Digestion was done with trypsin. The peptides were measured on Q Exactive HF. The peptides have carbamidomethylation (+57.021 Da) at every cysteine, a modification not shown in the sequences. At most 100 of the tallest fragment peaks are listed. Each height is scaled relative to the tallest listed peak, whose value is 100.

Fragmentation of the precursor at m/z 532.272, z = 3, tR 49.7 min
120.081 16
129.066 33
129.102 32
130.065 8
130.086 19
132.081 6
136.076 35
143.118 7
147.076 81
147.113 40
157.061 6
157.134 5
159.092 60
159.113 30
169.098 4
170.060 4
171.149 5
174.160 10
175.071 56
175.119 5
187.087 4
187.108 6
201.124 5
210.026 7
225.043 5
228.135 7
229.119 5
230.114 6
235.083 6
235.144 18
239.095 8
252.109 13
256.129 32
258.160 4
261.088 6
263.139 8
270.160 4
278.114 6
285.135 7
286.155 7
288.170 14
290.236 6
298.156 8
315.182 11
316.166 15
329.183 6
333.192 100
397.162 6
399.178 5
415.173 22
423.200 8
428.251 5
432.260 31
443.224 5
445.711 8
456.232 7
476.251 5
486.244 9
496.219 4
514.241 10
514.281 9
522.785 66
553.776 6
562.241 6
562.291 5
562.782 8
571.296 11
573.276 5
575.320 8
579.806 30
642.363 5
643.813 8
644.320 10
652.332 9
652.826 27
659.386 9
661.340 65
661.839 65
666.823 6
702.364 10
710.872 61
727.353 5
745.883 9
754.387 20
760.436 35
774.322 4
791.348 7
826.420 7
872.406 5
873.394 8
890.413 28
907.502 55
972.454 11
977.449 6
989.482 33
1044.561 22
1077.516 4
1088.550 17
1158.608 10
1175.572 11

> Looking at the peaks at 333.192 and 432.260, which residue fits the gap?
gap=99.068; residue=valine (V); residue mass=99.068

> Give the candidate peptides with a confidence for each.
- SSVYNHFTQVVWK (prob. 99%)

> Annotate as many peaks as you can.
120.081  F immonium
129.102  y(1)-18
130.086  y(1)-17
136.076  Y immonium
147.076  a(2)
147.113  y(1)
157.061  b(2)-18
159.092  W immonium
159.113  internal SV-28
169.098  internal SV-18
175.071  b(2)
187.108  internal SV
228.135  internal QV
230.114  internal TQ
235.144  internal VY-28
252.109  internal NH
256.129  b(3)-18
258.160  internal VW-28
263.139  internal VY
278.114  internal YN
285.135  internal HF
286.155  internal VW
315.182  y(2)-18
316.166  y(2)-17
329.183  internal TQV
333.192  y(2)
399.178  internal NHF
415.173  internal YNH
428.251  internal TQVV
432.260  y(3)
476.251  internal FTQV
514.241  internal VYNH
522.785  y(8)^2
562.241  internal YNHF
571.296  y(9)-17^2
573.276  b(10)-18^2
579.806  y(9)^2
642.363  y(5)-17
652.332  y(10)-18^2
652.826  y(10)-17^2
659.386  y(5)
661.340  y(10)^2
661.839  y(10)^2 iso1
702.364  y(11)-17^2
710.872  y(11)^2
754.387  y(12)^2
760.436  y(6)
907.502  y(7)
1044.561  y(8)
1158.608  y(9)